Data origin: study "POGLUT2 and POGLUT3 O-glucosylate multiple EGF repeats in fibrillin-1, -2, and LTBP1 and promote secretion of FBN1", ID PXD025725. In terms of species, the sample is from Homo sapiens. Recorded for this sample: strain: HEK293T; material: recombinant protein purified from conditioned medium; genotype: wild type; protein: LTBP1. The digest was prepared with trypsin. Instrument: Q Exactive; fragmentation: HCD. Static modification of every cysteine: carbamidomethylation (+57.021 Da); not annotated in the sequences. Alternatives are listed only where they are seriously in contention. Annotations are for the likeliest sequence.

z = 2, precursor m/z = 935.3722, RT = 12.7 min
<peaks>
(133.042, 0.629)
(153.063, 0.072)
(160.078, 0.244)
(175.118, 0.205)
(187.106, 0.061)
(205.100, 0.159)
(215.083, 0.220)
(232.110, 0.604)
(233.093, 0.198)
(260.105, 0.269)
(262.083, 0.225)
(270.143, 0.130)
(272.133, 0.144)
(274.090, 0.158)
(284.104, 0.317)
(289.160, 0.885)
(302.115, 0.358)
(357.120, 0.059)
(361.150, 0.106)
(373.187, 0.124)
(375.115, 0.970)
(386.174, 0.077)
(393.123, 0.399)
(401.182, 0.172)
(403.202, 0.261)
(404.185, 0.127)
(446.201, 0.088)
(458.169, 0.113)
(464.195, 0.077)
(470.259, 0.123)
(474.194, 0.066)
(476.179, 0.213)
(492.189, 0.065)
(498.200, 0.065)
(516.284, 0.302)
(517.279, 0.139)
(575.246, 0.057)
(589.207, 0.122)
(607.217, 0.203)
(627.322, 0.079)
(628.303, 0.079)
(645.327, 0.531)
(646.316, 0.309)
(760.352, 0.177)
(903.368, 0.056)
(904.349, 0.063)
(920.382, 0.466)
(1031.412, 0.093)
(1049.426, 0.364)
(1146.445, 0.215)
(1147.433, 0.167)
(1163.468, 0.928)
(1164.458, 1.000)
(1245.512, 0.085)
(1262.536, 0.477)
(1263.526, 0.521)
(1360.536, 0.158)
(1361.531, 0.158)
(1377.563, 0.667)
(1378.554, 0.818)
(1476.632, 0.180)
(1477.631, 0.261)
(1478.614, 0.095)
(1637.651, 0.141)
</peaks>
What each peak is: 133.042 (imm. C(cam)), 175.118 (y1), 205.100 (a2), 215.083 (b2-H2O), 232.110 (int CV-CO), 233.093 (b2), 260.105 (int CV), 262.083 (int TC), 272.133 (y2-NH3), 289.160 (y2), 361.150 (int TCV), 375.115 (b3-H2O), 386.174 (y3-NH3), 393.123 (b3), 403.202 (y3), 464.195 (a4), 476.179 (int TCVD), 492.189 (b4), 516.284 (y4), 589.207 (b5-H2O), 607.217 (b5), 627.322 (y5-H2O), 628.303 (y5-NH3), 645.327 (y5), 760.352 (y6), 920.382 (y7), 1031.412 (y8-H2O), 1049.426 (y8), 1146.445 (y9-NH3), 1163.468 (y9), 1245.512 (y10-NH3), 1262.536 (y10), 1360.536 (y11-NH3), 1361.531 (y11-NH3 isotope), 1377.563 (y11), 1378.554 (y11 isotope), 1476.632 (y12), 1477.631 (y12 isotope)
Interpretation: MTCVDVNECDELNNR via the M+1 peak [0.80]; alternatively MTCVDVN[Deamidated]ECDELNNR [0.10]
The 1 Da shift has two readings: isotope or deamidation.
Protein: Latent-transforming growth factor beta-binding protein 1 (LTBP1, Q14766) | Position in protein: 1658-1672 | Taxon: Homo sapiens